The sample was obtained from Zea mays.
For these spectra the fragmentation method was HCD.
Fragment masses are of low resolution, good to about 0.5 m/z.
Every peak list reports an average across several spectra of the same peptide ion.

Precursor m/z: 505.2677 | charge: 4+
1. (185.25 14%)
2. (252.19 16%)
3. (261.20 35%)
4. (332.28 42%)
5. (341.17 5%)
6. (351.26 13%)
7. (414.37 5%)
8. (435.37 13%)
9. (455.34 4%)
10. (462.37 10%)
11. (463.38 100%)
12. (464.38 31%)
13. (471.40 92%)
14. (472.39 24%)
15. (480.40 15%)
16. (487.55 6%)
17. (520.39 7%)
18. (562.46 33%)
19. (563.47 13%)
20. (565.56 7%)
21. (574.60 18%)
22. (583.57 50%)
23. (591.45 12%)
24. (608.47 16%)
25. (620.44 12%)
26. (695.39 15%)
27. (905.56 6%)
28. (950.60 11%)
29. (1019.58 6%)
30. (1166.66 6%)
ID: HIVLVGSM(ox)GGTDINHPLNK [almost certain, 99%]
Modified residues: oxidation on M8
Formula: C87H144N26O27S
Share of listed intensity explained: 81%
Backbone bonds with an ion: 8 of 18
Ion assignments: y2 = 261.20, y4 = 471.40, y5 = 608.47, y8 = 950.60, y9+++ = 351.26, y11++ = 583.57, b4 = 463.38, b5 = 562.46, y11-H2O++ = 574.60, y14-H2O+++ = 480.40, b3-H2O = 332.28, a4 = 435.37, y5-NH3 or a6 = 591.45, b4 iso1 = 464.38, y4 iso1 = 472.39, b5 iso1 = 563.47